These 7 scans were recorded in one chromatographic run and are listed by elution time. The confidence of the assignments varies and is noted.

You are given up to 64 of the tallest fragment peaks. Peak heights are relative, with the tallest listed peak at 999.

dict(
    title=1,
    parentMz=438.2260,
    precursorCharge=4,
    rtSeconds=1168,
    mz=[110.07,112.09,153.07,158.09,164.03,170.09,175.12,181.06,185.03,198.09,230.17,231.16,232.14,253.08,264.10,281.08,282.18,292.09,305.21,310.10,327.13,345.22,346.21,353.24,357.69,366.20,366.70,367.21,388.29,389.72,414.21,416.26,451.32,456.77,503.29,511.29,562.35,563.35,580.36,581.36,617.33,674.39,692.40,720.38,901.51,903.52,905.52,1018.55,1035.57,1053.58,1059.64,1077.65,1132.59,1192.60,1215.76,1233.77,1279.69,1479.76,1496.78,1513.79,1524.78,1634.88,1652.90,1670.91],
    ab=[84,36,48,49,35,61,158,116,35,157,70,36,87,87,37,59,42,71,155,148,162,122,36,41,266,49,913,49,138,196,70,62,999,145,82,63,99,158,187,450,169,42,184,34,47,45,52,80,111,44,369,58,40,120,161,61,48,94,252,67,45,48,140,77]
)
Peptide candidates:
1. (tmtpro)-RPS(ph)RHDNSAIGR, probability 90%
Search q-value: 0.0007
Taxon: Mus musculus
Residues whose order the peaks leave open: P2-D6
Interpreted peaks: y1 175.12, y2 232.14, y3 345.22, y4 416.26, y5 503.29, y6 617.33, b1++ 231.16, y1-NH3 158.09, b6-H3PO4 1035.57, H immonium 110.07, R-NH3 immonium 112.09, whole tag 305.21

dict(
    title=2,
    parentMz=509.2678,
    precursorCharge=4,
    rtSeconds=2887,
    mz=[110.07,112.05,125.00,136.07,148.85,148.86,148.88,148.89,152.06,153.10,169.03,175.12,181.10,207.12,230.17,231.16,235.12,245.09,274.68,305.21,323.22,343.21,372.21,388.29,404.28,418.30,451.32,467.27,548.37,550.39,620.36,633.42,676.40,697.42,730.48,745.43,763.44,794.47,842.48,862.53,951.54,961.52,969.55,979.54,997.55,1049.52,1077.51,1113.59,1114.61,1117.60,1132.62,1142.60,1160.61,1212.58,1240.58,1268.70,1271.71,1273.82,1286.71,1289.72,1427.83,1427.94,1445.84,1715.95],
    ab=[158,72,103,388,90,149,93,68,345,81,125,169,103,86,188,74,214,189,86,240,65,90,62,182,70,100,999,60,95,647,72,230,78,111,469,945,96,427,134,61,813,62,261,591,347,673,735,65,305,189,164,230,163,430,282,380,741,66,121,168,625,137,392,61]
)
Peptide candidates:
1. (tmtpro)-RSQS(ph)PHYPM(ox)VK(tmtpro), probability 99%
Taxon: Mus musculus
Residues whose order the peaks leave open: S4-H6
Interpreted peaks: y1 451.32, y2 550.39, y3 697.42, y4 794.47, b1++ 231.16, b2++ 274.68, b3 676.40, b6 1077.51, b7 1240.58, y3-CH4SO 633.42, y4-CH4SO 730.48, b4-H3PO4 745.43, b5-H3PO4 842.48, b6-H3PO4 979.54, b7-H3PO4 1142.60, a6 1049.52, a7 1212.58, H immonium 110.07, Y immonium 136.07, whole tag 305.21

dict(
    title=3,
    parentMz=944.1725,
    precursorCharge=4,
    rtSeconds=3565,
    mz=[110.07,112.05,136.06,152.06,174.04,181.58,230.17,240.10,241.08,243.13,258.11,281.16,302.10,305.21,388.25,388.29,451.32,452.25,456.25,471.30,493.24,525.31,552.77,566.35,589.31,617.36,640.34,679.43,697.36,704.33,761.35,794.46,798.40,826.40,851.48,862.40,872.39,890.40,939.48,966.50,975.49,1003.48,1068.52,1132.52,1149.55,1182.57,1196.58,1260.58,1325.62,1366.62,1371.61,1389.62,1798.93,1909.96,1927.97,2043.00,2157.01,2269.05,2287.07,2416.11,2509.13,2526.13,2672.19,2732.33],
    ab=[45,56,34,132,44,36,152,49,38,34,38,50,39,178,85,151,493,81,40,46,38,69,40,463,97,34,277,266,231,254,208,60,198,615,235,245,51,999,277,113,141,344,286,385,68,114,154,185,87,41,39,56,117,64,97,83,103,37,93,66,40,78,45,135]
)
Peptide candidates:
1. (tmtpro)-M(ox)HDGELEQEEDDEK(tmtpro)S(ph)DSEDGDLDK(tmtpro), probability 90%
2. (tmtpro)-M(ox)HDGELEQEEDDEK(tmtpro)SDS(ph)EDGDLDK(tmtpro), probability 5%
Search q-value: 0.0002
Taxon: Mus musculus
Residues whose order the peaks leave open: E10-D16, S17-E18
Interpreted peaks (best match): y1 451.32, y2 566.35, y3 679.43, y4 794.46, y5 851.48, y6 966.50, y8 1182.57, b1 452.25, b2 589.31, b3 704.33, b4 761.35, b5 890.40, b6 1003.48, b7 1132.52, b8 1260.58, b9 1389.62, y10-H3PO4 1366.62, y11-H3PO4 1798.93, y12-H3PO4 1927.97, y13-H3PO4 2043.00, y15-H3PO4 2287.07, y16-H3PO4 2416.11, b2-CH4SO 525.31, b3-CH4SO 640.34, b4-CH4SO 697.36, b5-CH4SO 826.40, b5-H2O 872.39, b6-CH4SO 939.48, b6-H2O++ 493.24, b7-CH4SO 1068.52, b8-CH4SO 1196.58, b9-CH4SO 1325.62, b9-H2O 1371.61, a5 862.40, a6 975.49, int EQ-H2O 240.10, int EL 243.13, int EQ 258.11, int DGE 302.10, H immonium 110.07, whole tag 305.21

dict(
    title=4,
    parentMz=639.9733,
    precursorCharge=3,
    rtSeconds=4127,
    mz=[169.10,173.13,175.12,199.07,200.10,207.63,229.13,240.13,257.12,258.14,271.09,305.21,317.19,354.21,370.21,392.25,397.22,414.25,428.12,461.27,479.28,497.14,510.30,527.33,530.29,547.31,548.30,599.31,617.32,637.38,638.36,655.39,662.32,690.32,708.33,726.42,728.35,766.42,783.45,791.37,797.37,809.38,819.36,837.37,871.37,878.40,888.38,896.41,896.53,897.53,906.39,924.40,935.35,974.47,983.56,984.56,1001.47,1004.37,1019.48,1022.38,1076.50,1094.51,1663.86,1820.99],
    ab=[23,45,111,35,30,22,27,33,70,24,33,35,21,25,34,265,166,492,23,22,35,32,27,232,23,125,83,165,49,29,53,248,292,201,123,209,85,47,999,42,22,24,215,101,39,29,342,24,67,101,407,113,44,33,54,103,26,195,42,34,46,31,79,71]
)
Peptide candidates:
1. (tmtpro)-SSS(ph)C(cam)ESLGAQLPAAR, probability 95%
Taxon: Mus musculus
Residues whose order the peaks leave open: S3-E5
Interpreted peaks: y1 175.12, y3 317.19, y4 414.25, y4++ 207.63, y5 527.33, y6 655.39, y7 726.42, y8 783.45, y9 896.53, y10 983.56, b1 392.25, b2 479.28, b5 935.35, b6 1022.38, y2-NH3 229.13, y4-NH3 397.22, y5-NH3 510.30, y6-NH3 638.36, y8-NH3 766.42, b2-H2O 461.27, b3-H3PO4 548.30, b4-H3PO4 708.33, b5-H3PO4 837.37, b6-H3PO4 924.40, b6-H2O 1004.37, b8-H3PO4 1094.51, int PA 169.10, int AQ 200.10, int PAA 240.13, int GAQ 257.12, int SLG 258.14, int LGAQ 370.21, whole tag 305.21

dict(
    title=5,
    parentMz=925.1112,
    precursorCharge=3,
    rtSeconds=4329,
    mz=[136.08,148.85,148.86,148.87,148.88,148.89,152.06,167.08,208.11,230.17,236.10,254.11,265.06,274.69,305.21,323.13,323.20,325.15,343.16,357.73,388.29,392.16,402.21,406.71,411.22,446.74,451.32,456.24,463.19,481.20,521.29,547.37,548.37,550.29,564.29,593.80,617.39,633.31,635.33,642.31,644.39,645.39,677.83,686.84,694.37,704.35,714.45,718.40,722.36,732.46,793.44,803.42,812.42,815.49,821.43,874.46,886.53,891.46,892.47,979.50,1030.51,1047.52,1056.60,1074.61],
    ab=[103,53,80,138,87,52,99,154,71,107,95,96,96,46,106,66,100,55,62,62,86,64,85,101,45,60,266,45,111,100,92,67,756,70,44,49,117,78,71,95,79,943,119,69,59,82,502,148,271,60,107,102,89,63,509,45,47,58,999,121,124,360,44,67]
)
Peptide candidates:
1. (tmtpro)-TDNSVASS(ph)PSSAISTATPS(ph)PK(tmtpro), probability 85%
2. (tmtpro)-TDNSVASSPS(ph)SAISTATPS(ph)PK(tmtpro), probability 5%
3. (tmtpro)-TDNSVASSPSS(ph)AISTATPS(ph)PK(tmtpro), probability 5%
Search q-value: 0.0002
Taxon: Mus musculus
Residues whose order the peaks leave open: T1-D2, S8-T17, P18-S19
Interpreted peaks (best match): y1 451.32, y2 548.37, y2++ 274.69, y4 812.42, y4++ 406.71, b2 521.29, b3 635.33, b4 722.36, b5 821.43, b6 892.47, b7 979.50, y3-H3PO4 617.39, y4-H3PO4 714.45, y4-H3PO4++ 357.73, y5-H3PO4 815.49, y6-H3PO4 886.53, y8-H3PO4 1074.61, b4-H2O 704.35, b5-H2O 803.42, b6-H2O 874.46, a4 694.37, a5 793.44, int S(ph)P 265.06, int PSSA 343.16, int PSSAI 456.24, whole tag 305.21

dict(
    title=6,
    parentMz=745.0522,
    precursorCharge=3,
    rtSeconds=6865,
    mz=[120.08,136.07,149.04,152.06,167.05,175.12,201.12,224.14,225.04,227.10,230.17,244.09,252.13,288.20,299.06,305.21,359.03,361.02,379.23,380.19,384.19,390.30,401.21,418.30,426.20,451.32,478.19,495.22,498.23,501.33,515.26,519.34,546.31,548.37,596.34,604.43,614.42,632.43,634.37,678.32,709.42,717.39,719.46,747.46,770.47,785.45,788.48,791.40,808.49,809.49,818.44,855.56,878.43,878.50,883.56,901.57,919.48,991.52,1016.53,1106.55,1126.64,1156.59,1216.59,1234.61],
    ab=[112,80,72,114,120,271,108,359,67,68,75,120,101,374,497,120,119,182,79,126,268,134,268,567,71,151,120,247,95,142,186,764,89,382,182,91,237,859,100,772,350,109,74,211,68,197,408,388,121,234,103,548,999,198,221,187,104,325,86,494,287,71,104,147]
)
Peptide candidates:
1. (tmtpro)-ITISS(ph)LQDLSIYNPER, probability 90%
2. (tmtpro)-ITIS(ph)SLQDLSIYNPER, probability 10%
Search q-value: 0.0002
Taxon: Mus musculus
Residues whose order the peaks leave open: S5-L6, P14-E15
Interpreted peaks (best match): y1 175.12, y3 401.21, y4 515.26, y5 678.32, y6 791.40, y7 878.43, y8 991.52, y9 1106.55, y10 1234.61, b1 418.30, b2 519.34, b3 632.43, b4 719.46, y3-NH3 384.19, y4-NH3 498.23, y10-H2O 1216.59, b2-H2O 501.33, b3-H2O 614.42, b5-H3PO4 788.48, b6-H3PO4 901.57, a1 390.30, a3 604.43, int IS 201.12, int PE 227.10, int QD 244.09, Y immonium 136.07, whole tag 305.21

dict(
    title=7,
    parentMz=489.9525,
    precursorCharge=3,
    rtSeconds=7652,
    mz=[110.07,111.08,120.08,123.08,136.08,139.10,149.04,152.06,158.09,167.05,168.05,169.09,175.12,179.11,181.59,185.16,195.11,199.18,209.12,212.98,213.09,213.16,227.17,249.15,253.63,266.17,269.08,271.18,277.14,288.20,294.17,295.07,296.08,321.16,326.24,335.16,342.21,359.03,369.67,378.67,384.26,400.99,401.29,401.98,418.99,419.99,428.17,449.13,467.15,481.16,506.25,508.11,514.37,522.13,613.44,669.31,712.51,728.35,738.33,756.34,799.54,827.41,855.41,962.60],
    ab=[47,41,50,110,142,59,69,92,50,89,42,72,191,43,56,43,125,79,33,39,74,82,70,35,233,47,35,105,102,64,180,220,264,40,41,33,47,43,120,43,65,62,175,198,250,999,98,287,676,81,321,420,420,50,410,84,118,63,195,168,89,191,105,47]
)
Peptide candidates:
1. (tmtpro)-RQLFLPSM(ox)R, probability 70%
Interpreted peaks: y1 175.12, y4 506.25, y4++ 253.63, b5 962.60, y1-NH3 158.09, F immonium 120.08

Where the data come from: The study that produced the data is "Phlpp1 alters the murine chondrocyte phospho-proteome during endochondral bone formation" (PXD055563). Sample: Mus musculus. Recorded for this sample: material: chondrocytes; extract: phosphopeptide enriched (Fe-NTA); fraction: 01. Digested with trypsin. The data come from Orbitrap Fusion Lumos.